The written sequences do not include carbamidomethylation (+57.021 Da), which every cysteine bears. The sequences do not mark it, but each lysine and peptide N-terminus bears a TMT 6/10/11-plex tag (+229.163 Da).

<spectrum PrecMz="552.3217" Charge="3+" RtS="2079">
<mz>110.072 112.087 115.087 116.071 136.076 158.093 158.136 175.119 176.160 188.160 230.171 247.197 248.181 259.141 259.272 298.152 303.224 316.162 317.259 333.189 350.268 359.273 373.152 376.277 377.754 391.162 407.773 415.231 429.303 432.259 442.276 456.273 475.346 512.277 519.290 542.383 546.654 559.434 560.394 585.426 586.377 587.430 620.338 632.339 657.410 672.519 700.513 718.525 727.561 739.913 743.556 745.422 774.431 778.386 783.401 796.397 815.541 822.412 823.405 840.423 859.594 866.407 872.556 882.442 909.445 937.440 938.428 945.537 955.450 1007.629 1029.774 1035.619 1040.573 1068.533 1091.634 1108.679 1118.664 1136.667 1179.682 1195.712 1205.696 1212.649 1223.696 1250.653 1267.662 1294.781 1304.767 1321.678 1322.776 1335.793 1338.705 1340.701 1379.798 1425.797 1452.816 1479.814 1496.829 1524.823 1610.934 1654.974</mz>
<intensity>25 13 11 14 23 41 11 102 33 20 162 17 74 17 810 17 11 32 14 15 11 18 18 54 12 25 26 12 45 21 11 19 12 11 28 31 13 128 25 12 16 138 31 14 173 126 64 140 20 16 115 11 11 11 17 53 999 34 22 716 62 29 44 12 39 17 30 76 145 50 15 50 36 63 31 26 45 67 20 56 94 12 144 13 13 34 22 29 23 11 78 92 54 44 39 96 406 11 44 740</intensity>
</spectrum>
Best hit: KIDGYTSVGTR
Reliability: very strong, 99%
Precursor error: -1.4 ppm | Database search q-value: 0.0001 | Precursor neutral mass: 1653.943 Da | Order not shown by the fragments: none
Fragment ions: 112.09 immonium R-NH3, 136.08 immonium Y, 158.09 y1-NH3, 175.12 y1, 230.17 whole tag, 259.14 y2-NH3, 316.16 y3-NH3, 333.19 y3, 415.23 y4-NH3, 432.26 y4, 519.29 y5, 559.43 a1, 587.43 b1, 620.34 y6, 672.52 a2, 700.51 b2, 783.40 y7, 815.54 b3, 822.41 y8-H2O, 840.42 y8, 872.56 b4, 937.44 y9-H2O, 938.43 y9-NH3, 955.45 y9, 1007.63 a5, 1035.62 b5, 1068.53 y10, 1108.68 a6, 1118.66 b6-H2O, 1136.67 b6, 1195.71 a7, 1205.70 b7-H2O, 1223.70 b7, 1294.78 a8, 1304.77 b8-H2O, 1322.78 b8, 1379.80 b9

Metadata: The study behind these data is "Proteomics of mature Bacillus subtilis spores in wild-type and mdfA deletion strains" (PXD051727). organism=Bacillus subtilis PY79. Sample conditions: strain: PY79; material: mature spores; extract: high pH reversed-phase peptide fraction; fraction: 5. The peptides result from digestion with trypsin. The experiment used Orbitrap Fusion as its mass spectrometer.